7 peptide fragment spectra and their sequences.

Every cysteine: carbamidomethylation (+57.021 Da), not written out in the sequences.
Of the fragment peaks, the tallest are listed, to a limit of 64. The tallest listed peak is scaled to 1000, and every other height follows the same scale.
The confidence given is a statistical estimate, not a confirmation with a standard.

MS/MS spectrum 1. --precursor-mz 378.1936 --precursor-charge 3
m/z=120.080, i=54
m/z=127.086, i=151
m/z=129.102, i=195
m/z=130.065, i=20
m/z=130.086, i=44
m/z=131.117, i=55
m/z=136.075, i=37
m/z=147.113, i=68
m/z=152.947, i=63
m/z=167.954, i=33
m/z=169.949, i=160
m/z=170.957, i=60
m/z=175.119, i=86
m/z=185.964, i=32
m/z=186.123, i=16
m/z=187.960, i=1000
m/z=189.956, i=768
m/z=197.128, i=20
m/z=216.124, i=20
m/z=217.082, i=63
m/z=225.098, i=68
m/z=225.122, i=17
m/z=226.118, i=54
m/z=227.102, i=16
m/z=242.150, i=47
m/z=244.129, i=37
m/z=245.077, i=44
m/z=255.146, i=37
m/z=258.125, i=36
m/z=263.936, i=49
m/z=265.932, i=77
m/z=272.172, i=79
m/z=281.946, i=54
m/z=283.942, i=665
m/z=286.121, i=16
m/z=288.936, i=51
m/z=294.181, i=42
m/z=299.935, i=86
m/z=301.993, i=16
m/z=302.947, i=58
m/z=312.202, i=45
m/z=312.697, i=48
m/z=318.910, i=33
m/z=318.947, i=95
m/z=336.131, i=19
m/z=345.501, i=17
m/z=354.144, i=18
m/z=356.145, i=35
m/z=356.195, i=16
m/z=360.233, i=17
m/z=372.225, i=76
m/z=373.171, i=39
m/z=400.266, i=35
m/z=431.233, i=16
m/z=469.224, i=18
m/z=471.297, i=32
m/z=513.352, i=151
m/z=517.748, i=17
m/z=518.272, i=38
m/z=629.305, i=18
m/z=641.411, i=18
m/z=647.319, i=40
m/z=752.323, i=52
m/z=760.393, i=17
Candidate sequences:
1. KDEIESHFK [90%]
Fragment annotation: 120.080 = immonium F, 129.102 = y1-H2O, 130.086 = y1-NH3, 147.113 = y1, 216.124 = y3 2+, 226.118 = b2-H2O, 227.102 = b2-NH3, 244.129 = b2, 294.181 = y2, 356.145 = b3-NH3, 373.171 = b3, 469.224 = b4-NH3, 518.272 = y4, 629.305 = y5-H2O, 647.319 = y5, 760.393 = y6

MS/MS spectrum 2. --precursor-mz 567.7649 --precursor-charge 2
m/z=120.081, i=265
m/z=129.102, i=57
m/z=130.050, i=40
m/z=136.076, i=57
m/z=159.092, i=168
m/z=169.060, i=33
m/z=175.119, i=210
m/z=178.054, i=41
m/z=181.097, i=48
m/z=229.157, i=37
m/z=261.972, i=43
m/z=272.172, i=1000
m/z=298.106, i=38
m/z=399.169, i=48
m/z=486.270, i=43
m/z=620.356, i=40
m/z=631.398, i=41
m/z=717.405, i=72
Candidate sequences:
1. EGEFWVDPR [90%]
Fragment annotation: 120.081 = immonium F, 159.092 = immonium W, 169.060 = b2-H2O, 175.119 = y1, 272.172 = y2, 298.106 = b3-H2O, 486.270 = y4

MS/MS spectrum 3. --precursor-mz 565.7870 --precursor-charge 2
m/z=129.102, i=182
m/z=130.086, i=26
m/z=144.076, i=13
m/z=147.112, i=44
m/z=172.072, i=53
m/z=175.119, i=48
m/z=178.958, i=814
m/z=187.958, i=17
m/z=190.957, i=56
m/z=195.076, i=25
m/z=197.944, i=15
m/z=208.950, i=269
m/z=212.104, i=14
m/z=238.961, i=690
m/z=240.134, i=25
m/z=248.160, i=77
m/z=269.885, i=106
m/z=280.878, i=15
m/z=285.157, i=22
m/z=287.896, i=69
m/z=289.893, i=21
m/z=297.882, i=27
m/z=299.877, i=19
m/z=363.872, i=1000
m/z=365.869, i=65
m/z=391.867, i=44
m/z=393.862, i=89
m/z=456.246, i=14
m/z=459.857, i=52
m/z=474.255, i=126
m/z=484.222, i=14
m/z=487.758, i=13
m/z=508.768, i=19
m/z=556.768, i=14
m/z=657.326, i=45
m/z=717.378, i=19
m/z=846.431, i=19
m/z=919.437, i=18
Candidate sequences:
1. NGLEKDPETK [90%]
Fragment annotation: 129.102 = y1-H2O, 130.086 = y1-NH3, 144.076 = a2, 147.112 = y1, 172.072 = b2, 248.160 = y2, 285.157 = b3, 456.246 = y4-H2O, 474.255 = y4, 484.222 = b9-NH3 2+, 508.768 = y9 2+, 657.326 = b6, 717.378 = y6, 846.431 = y7

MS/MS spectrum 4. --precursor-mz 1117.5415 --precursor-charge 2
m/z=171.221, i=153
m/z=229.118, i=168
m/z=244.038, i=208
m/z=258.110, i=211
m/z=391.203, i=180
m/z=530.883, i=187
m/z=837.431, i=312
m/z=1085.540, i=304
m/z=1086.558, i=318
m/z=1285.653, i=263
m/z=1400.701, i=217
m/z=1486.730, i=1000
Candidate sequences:
1. VEEQYVSNSLFTGGFNSVTR [90%]
Fragment annotation: 229.118 = b2, 258.110 = internal EQ, 837.431 = y8, 1085.540 = y10, 1285.653 = y12, 1486.730 = y14

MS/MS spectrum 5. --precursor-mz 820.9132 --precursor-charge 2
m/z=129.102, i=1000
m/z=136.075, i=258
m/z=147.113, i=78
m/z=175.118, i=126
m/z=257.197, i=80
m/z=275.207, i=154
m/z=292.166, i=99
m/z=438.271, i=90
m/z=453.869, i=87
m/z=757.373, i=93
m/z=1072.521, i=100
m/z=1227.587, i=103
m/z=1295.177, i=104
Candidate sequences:
1. KGVEAESIEEMYKK [90%]
Fragment annotation: 129.102 = y1-H2O, 136.075 = immonium Y, 147.113 = y1, 257.197 = a3, 275.207 = y2, 438.271 = y3, 1072.521 = b10, 1227.587 = y10

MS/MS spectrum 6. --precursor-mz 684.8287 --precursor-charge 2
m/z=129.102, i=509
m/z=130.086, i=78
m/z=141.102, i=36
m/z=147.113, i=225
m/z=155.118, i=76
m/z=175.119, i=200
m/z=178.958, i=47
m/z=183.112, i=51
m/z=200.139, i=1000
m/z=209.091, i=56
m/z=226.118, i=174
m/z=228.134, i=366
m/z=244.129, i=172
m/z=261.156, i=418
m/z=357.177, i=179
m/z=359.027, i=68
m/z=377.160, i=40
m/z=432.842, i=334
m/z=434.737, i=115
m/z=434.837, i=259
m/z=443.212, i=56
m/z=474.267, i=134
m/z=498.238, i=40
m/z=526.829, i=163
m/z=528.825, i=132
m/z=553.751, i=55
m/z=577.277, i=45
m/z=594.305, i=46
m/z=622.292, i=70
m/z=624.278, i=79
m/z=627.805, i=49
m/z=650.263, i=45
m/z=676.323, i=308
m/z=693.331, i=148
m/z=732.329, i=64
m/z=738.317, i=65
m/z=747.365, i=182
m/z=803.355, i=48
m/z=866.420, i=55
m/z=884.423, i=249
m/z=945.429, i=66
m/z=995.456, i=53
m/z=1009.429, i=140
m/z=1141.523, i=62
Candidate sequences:
1. NIEQHASDNVNK [99%]
Fragment annotation: 129.102 = y1-H2O, 130.086 = y1-NH3, 147.113 = y1, 200.139 = a2, 228.134 = b2, 244.129 = y2-NH3, 261.156 = y2, 357.177 = b3, 474.267 = y4, 622.292 = b5, 627.805 = y11 2+, 676.323 = y6, 693.331 = b6, 747.365 = y7, 866.420 = y8-H2O, 884.423 = y8, 995.456 = y9-NH3, 1009.429 = b9, 1141.523 = y10

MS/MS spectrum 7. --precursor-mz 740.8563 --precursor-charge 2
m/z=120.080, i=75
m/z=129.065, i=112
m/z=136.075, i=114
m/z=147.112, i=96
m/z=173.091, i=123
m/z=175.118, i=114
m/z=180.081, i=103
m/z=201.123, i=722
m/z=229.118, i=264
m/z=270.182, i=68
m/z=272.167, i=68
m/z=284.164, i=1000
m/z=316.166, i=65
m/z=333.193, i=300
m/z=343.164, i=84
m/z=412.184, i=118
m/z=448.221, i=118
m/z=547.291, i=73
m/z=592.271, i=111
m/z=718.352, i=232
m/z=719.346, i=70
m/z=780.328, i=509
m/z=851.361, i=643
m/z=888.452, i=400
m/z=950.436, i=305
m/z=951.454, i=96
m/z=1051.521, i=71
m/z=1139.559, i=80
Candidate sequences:
1. DLNSYGLGNVDWK [99%]
Fragment annotation: 136.075 = immonium Y, 147.112 = y1, 201.123 = a2, 229.118 = b2, 316.166 = y2-NH3, 333.193 = y2, 343.164 = b3, 412.184 = b4-H2O, 448.221 = y3, 547.291 = y4, 718.352 = y6, 888.452 = y8, 1051.521 = y9

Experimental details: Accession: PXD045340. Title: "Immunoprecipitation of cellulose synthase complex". Biological source: Arabidopsis thaliana. The sample: material: seedlings; genotype: expressing LTi6b-GFP; treatment: control bait LTi6b-GFP; time: 10 days old; extract: GFP-Trap immunoprecipitation, on-bead trypsin digest. The digesting enzyme was trypsin. Recorded with HCD fragmentation (instrument: Q Exactive).